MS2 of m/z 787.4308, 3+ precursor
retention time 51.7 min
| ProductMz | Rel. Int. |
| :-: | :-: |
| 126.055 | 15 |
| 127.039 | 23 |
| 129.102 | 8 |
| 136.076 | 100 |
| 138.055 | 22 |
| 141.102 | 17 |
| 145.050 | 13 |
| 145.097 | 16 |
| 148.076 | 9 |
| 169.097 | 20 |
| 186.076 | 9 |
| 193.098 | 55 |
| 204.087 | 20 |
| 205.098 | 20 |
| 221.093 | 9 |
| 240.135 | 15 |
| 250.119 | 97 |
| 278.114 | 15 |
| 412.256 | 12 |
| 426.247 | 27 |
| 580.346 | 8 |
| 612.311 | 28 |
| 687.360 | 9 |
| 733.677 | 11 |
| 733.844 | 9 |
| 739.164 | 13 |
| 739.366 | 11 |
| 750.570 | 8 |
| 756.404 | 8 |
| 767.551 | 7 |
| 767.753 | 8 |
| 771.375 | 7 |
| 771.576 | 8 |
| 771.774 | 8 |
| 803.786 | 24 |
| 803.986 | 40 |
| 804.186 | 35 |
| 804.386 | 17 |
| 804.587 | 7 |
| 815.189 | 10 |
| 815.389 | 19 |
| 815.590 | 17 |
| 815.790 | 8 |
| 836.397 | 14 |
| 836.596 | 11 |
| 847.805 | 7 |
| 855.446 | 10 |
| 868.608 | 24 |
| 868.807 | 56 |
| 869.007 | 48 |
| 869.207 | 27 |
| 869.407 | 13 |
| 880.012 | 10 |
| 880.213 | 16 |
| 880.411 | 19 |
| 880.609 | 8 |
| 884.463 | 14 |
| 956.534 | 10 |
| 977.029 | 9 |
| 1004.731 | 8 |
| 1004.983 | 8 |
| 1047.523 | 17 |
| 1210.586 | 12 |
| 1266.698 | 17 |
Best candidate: APAPAPAAAPAHAPAAAPAHAPAPPAK
Confidence: 0.90
Mods: none
Chemical formula: C108H166N32O28
Bond coverage: 8 of 26
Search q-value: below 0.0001
Protein match: E2 ubiquitin-conjugating enzyme (A0A8R2HQE9)
Species: Bombyx mori
Order taken from the database: A1-P2, P4-A5, P6-A13, P14-A17, P18-H20, P22-A23, P24-K27
Fragment annotation: {"y(1)-18": 129.102, "a(2)": 141.102, "b(2)": 169.097, "b(3)": 240.135, "y(4)": 412.256, "y(6)": 580.346, "b(20)^2+": 855.446, "y(20)-17^2+": 884.463, "y(10)": 956.534, "y(22)^2+": 977.029, "y(14)": 1266.698}

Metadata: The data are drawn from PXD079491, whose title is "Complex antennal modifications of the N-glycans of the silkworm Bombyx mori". The origin of the sample is Bombyx mori. Sample details: extract: HILIC glycopeptide enrichment, trypsin in-solution digest. Enzyme used for proteolysis: trypsin. Mass spectrometer: Q Exactive HF. Fragmentation method: HCD.